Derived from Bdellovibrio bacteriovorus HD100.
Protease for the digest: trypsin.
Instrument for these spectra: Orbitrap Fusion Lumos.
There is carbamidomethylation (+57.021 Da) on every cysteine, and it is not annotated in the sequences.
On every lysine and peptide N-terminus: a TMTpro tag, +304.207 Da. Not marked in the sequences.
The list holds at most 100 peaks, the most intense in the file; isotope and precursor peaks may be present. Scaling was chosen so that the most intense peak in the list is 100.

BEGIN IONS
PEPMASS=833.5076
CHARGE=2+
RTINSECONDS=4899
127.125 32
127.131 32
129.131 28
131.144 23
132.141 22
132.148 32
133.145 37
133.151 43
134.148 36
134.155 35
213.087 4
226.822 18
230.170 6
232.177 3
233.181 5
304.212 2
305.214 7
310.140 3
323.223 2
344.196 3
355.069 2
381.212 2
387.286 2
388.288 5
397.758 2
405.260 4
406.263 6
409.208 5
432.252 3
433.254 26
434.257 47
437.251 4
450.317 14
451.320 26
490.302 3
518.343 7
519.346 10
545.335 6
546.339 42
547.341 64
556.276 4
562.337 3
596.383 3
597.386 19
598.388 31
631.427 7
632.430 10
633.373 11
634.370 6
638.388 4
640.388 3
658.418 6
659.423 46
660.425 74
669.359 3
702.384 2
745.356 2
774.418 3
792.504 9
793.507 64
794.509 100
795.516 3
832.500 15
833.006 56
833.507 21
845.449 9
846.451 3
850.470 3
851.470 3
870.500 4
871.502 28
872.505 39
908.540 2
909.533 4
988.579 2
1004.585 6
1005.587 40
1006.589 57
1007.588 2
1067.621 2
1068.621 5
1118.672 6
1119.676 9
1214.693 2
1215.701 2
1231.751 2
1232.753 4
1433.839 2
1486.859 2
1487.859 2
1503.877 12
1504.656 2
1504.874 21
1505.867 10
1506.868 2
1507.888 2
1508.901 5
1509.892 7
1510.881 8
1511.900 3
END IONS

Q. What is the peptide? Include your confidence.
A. EIIPDPVFK, probability 99%

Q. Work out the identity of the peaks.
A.
451.320 y1
598.388 y2
794.509 y4
397.758 y4++
909.533 y5
1006.589 y6
1119.676 y7
1232.753 y8
434.257 b1
547.341 b2
660.425 b3
872.505 b5
1068.621 b7
988.579 y6-H2O
406.263 a1
519.346 a2
632.430 a3
833.507 precursor++
213.087 internal PD
310.140 internal PDP
344.196 internal PVF
409.208 internal PDPV
556.276 internal PDPVF
305.214 tag ion
127.125 reporter ion
127.131 reporter ion
129.131 reporter ion
131.144 reporter ion
132.141 reporter ion
132.148 reporter ion
133.145 reporter ion
133.151 reporter ion
134.148 reporter ion
134.155 reporter ion
795.516 y4 isotope
1007.588 y6 isotope